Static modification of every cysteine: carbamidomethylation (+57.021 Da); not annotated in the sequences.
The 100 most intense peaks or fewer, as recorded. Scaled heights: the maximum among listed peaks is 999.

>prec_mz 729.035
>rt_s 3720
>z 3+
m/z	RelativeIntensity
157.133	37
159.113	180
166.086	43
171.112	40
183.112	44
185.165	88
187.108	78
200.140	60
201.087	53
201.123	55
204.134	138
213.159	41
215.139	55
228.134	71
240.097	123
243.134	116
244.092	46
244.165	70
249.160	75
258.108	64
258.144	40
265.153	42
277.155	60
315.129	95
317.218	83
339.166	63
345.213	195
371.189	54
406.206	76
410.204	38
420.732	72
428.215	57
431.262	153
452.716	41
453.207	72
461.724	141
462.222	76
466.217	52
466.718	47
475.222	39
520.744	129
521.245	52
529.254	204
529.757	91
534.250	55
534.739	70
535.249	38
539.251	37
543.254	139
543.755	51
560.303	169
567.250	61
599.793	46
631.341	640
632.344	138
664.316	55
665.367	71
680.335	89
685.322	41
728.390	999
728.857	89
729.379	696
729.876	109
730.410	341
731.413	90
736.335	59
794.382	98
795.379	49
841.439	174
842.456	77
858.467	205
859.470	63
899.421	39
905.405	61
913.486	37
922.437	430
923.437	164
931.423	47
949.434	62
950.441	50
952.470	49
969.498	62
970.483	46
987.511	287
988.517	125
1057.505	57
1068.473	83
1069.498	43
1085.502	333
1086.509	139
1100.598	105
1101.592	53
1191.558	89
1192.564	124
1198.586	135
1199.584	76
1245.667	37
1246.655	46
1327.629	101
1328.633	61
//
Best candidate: SVNEHLNQYLEQVAENLGK
P(correct): 0.99
Could also be: none
Calculated monoisotopic mass: 2184.0811 Da | Share of listed intensity explained: 57% | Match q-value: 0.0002 | Observed mass: 2184.083 Da | Residues the ladder does not order: S1-V2, N3-H5, Q12-V13, G18-K19
Interpreted peaks:
m/z 631.341: y6
m/z 922.437: b8
m/z 1085.502: b9
m/z 987.511: y9
m/z 858.467: y8
m/z 159.113: y3 2+
m/z 841.439: y8-NH3
m/z 560.303: y5
m/z 923.437: b8 13C
m/z 431.262: y4
m/z 461.724: b8 2+
m/z 1086.509: b9 13C
m/z 543.254: b9 2+
m/z 204.134: y2
m/z 632.344: y6 13C
m/z 1198.586: b10
m/z 988.517: y9 13C
m/z 240.097: internal EQ-H2O
m/z 243.134: internal LE
m/z 1100.598: y10
m/z 1327.629: b11
m/z 794.382: b7
m/z 315.129: internal AEN
m/z 680.335: b6
m/z 1068.473: b9-NH3
m/z 317.218: y3
m/z 187.108: b2
m/z 462.222: b8 2+ 13C
m/z 1199.584: b10 13C
m/z 249.160: internal YL-CO
m/z 420.732: y8-H2O 2+
m/z 453.207: b8-NH3 2+
m/z 228.134: internal LN
m/z 534.739: b9-NH3 2+
m/z 258.108: internal EQ
m/z 859.470: y8 13C
m/z 969.498: y9-H2O
m/z 905.405: b8-NH3
m/z 567.250: b5
m/z 1328.633: b11 13C
m/z 277.155: internal YL
m/z 200.140: internal LN-CO
m/z 1057.505: a9
m/z 428.215: internal EQVA
m/z 664.316: b11 2+
m/z 534.250: b9-H2O 2+
m/z 215.139: internal LE-CO
m/z 201.087: internal AE
m/z 1101.592: y10 13C
m/z 543.755: b9 2+ 13C
m/z 795.379: b7 13C
m/z 599.793: b10 2+
m/z 970.483: y9-NH3
m/z 244.092: internal NE
m/z 452.716: b8-H2O 2+
m/z 171.112: internal VA

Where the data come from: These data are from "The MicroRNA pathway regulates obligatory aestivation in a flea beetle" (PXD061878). Material from Psylliodes chrysocephalus was analysed. Sample conditions: material: whole body, adult females (pool of 4). Enzyme used for proteolysis: trypsin. MS instrument: Q Exactive | fragmentation: HCD.